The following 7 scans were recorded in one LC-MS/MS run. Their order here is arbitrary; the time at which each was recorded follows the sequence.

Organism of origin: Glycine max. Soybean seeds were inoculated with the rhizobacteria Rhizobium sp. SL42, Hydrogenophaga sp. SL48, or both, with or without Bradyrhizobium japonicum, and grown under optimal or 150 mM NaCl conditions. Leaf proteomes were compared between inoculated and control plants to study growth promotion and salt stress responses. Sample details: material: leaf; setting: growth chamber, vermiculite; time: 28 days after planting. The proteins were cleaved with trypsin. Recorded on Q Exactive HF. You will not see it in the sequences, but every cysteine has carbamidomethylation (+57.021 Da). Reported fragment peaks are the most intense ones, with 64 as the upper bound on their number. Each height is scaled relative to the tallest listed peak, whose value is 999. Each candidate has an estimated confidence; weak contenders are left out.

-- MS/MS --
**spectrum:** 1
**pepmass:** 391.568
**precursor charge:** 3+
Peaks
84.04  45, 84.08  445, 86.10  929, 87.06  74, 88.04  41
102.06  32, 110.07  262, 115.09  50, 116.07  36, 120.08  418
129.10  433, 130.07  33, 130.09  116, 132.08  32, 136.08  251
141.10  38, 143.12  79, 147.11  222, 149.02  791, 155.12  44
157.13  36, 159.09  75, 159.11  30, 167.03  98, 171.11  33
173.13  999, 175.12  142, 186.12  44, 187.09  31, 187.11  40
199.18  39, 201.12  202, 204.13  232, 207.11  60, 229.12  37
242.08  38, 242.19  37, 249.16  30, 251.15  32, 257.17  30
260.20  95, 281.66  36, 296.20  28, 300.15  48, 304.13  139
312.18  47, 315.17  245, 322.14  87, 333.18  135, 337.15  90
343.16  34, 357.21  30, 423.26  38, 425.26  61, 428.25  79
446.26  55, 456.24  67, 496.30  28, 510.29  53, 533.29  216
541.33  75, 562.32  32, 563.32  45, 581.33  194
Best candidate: IKDLAVSIEGK 0.99
Explained peaks: imm. E-H2O (84.04) | imm. K-NH3 (84.08) | imm. L/I (86.10) | imm. D (88.04) | imm. E (102.06) | y1-H2O (129.10) | y1-NH3 (130.09) | y1 (147.11) | y2-H2O (186.12) | y2-NH3 (187.11) | y2 (204.13) | b2 (242.19) | int. DLA (300.15) | y3-H2O (315.17) | y3 (333.18) | b3 (357.21) | y4-H2O (428.25) | y4 (446.26) | y5 (533.29) | b5 (541.33)
Eluted at 69.8 min

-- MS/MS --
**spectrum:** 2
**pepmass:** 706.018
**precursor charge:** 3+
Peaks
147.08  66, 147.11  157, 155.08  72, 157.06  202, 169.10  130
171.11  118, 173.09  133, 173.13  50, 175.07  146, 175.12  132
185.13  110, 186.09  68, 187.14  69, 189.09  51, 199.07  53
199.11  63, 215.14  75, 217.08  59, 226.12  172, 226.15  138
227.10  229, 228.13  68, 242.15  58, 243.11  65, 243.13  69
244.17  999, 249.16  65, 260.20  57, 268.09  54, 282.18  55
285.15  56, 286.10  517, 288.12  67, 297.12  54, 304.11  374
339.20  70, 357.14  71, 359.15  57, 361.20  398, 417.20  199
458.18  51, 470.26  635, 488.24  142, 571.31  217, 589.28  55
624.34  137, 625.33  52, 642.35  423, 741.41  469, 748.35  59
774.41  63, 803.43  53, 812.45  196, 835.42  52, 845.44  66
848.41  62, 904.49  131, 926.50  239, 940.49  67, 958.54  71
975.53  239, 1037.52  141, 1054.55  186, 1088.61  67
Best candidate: SSELATADSTVQNAVATPEPK 0.99
Explained peaks: a2 (147.08) | y1 (147.11) | int. AT-H2O (155.08) | b2-H2O (157.06) | int. AV (171.11) | int. AT (173.09) | b2 (175.07) | int. LA (185.13) | int. NA (186.09) | int. ST (189.09) | int. SE-H2O (199.07) | int. TP (199.11) | int. EL-CO (215.14) | int. SE (217.08) | y2-H2O (226.15) | int. PE (227.10) | int. VQ (228.13) | int. AVA (242.15) | int. QN (243.11) | int. EL (243.13) | y2 (244.17) | int. NAV (285.15) | b3-H2O (286.10) | int. TAD (288.12) | b3 (304.11) | int. ATAD (359.15) | b4 (417.20) | y4 (470.26) | b5 (488.24) | y5 (571.31) | b6 (589.28) | y6-H2O (624.34) | y6 (642.35) | y7 (741.41) | y8 (812.45) | y9 (926.50) | y10-NH3 (1037.52) | y10 (1054.55)
Eluted at 88.0 min

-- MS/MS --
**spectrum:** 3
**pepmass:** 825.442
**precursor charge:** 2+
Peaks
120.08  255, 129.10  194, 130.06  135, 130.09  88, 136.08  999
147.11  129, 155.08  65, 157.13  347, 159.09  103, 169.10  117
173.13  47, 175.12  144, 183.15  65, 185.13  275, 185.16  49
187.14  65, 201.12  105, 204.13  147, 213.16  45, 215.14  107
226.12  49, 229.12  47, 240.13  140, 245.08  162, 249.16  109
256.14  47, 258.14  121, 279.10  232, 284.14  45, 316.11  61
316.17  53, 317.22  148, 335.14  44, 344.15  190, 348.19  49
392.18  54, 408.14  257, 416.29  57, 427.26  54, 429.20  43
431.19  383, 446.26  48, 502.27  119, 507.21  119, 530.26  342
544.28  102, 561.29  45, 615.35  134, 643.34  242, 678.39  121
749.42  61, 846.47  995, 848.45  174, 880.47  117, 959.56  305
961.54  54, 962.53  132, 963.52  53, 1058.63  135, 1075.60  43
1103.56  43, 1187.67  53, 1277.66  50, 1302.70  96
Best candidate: ALYDEVLPAFDVLGK 0.99
Explained peaks: imm. F (120.08) | y1-H2O (129.10) | y1-NH3 (130.09) | imm. Y (136.08) | y1 (147.11) | a2 (157.13) | int. PA (169.10) | b2 (185.13) | int. VL-CO (185.16) | int. EV-CO (201.12) | y2 (204.13) | int. VL (213.16) | int. EV (229.12) | int. DE (245.08) | int. YD (279.10) | int. PAF (316.17) | y3 (317.22) | int. DEV (344.15) | b3 (348.19) | int. LYD (392.18) | int. YDE (408.14) | y4 (416.29) | int. PAFD (431.19) | int. YDEV (507.21) | int. PAFDV (530.26) | y12-NH3++ (643.34) | y6 (678.39) | y7 (749.42) | y8 (846.47) | y9 (959.56) | y10 (1058.63) | y11 (1187.67) | y12 (1302.70)
Eluted at 124.3 min

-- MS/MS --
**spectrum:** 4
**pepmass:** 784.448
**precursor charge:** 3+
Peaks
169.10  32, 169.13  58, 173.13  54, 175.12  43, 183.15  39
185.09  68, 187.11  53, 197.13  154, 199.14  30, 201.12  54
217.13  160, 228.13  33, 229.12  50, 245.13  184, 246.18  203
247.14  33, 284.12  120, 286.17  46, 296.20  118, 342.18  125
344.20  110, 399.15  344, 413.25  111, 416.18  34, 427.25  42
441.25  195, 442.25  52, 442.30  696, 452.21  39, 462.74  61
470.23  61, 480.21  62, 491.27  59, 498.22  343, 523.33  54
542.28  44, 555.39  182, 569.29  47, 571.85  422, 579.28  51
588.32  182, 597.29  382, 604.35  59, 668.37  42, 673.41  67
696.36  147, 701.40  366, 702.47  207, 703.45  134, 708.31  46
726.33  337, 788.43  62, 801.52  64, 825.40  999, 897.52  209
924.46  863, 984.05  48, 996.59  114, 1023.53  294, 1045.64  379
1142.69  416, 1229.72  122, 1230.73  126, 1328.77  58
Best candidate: VPGEDVVEVVVSPPFVFLPVVK 0.99
Explained peaks: int. VS-H2O (169.10) | a2 (169.13) | y3++ (173.13) | int. SP (185.09) | int. VS (187.11) | b2 (197.13) | int. VV (199.14) | int. VE-CO (201.12) | int. PF-CO (217.13) | int. VE (229.12) | int. PF (245.13) | y2 (246.18) | int. FV (247.14) | int. PGE (284.12) | int. VVS (286.17) | int. PVV (296.20) | int. PPF (342.18) | int. PFV (344.20) | int. PGED (399.15) | int. VVEV (427.25) | int. PPFV (441.25) | y4 (442.30) | b5-H2O (480.21) | int. PFVF (491.27) | b5 (498.22) | y9++ (523.33) | y5 (555.39) | a6 (569.29) | y10++ (571.85) | b6-H2O (579.28) | int. PPFVF (588.32) | b6 (597.29) | int. PFVFL (604.35) | b7 (696.36) | int. PPFVFL (701.40) | y7 (801.52) | b8 (825.40) | b9 (924.46) | b10 (1023.53) | y9 (1045.64) | y10 (1142.69) | y11 (1229.72) | y11 M+1 (1230.73)
Eluted at 145.0 min

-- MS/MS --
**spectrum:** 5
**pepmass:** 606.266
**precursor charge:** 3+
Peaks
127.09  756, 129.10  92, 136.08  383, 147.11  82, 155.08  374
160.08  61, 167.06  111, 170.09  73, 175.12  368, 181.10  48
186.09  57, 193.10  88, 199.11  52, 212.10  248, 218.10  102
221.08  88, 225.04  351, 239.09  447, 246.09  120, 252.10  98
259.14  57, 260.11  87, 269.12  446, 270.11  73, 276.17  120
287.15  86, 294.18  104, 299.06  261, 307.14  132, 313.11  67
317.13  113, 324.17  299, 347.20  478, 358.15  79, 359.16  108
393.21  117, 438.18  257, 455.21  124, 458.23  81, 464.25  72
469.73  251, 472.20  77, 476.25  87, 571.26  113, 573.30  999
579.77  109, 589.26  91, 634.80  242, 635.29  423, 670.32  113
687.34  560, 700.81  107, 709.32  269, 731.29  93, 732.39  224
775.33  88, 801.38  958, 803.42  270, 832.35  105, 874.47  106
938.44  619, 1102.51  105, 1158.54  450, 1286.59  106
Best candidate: GPNMMQGYHNNPEATR 0.99
Explained peaks: a2 (127.09) | imm. Y (136.08) | b2 (155.08) | y1 (175.12) | int. QG (186.09) | int. PN (212.10) | int. NM-CO (218.10) | int. NM (246.09) | b3-NH3 (252.10) | y2-NH3 (259.14) | int. MQ (260.11) | b3 (269.12) | y2 (276.17) | y5++ (287.15) | int. MQG (317.13) | y3 (347.20) | int. GYH (358.15) | y4-H2O (458.23) | y8++ (469.73) | int. GYHN (472.20) | y4 (476.25) | y10-NH3++ (571.26) | y5 (573.30) | y10++ (579.77) | y11-H2O++ (634.80) | y11-NH3++ (635.29) | y6-NH3 (670.32) | y6 (687.34) | y12-NH3++ (700.81) | y12++ (709.32) | y7 (801.38) | y8 (938.44) | y10 (1158.54) | y11 (1286.59)
Eluted at 56.8 min

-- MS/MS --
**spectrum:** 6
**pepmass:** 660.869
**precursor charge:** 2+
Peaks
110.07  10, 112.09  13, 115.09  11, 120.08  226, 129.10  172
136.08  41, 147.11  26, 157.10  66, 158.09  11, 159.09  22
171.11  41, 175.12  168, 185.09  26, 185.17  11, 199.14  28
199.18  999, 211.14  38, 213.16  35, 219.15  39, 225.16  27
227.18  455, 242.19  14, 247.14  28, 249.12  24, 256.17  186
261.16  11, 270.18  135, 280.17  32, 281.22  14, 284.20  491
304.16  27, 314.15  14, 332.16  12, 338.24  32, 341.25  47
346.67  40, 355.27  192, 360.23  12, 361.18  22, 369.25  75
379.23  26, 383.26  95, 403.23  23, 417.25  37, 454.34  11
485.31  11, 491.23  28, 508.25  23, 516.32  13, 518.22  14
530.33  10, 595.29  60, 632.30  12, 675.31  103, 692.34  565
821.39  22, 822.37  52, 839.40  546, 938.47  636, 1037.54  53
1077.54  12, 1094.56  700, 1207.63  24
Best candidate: LIGVVFPSFGER 0.99
Explained peaks: imm. R-NH3 (112.09) | imm. F (120.08) | int. GV-CO (129.10) | int. GV (157.10) | y1-NH3 (158.09) | int. IG (171.11) | y1 (175.12) | int. PS (185.09) | int. VV (199.14) | a2 (199.18) | int. VF-CO (219.15) | b2 (227.18) | int. VF (247.14) | int. GVV (256.17) | int. IGV (270.18) | b3 (284.20) | y2 (304.16) | int. FPS-H2O (314.15) | int. FPS (332.16) | y6++ (346.67) | a4 (355.27) | y3 (361.18) | int. IGVV (369.25) | b4 (383.26) | int. GVVF (403.23) | y4-NH3 (491.23) | y4 (508.25) | int. PSFGE (518.22) | y5 (595.29) | y6-NH3 (675.31) | y6 (692.34) | y7-H2O (821.39) | y7-NH3 (822.37) | y7 (839.40) | y8 (938.47) | y9 (1037.54) | y10-NH3 (1077.54) | y10 (1094.56)
Eluted at 112.6 min

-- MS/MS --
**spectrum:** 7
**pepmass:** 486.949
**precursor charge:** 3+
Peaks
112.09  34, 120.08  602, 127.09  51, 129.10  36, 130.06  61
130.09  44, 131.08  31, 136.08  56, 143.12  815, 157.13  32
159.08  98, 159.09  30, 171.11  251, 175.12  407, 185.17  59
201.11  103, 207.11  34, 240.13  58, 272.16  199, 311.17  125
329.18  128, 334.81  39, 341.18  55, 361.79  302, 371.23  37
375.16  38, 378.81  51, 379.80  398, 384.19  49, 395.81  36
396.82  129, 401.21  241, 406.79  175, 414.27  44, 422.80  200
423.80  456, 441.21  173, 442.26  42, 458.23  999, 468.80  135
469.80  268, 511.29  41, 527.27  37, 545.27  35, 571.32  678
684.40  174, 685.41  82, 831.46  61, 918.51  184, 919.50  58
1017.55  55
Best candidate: AVSAIVSFLLGPER 0.99
Explained peaks: imm. R-NH3 (112.09) | imm. F (120.08) | int. SA-CO (131.08) | a2 (143.12) | int. SA (159.08) | b2 (171.11) | y1 (175.12) | y3++ (201.11) | b3-H2O (240.13) | int. SAI (272.16) | b4-H2O (311.17) | b4 (329.18) | int. VSAI (371.23) | y3-NH3 (384.19) | y3 (401.21) | a5 (414.27) | y4-NH3 (441.21) | b5 (442.26) | y4 (458.23) | y5 (571.32) | y6 (684.40) | y7 (831.46) | y8 (918.51) | y9 (1017.55)
Eluted at 131.0 min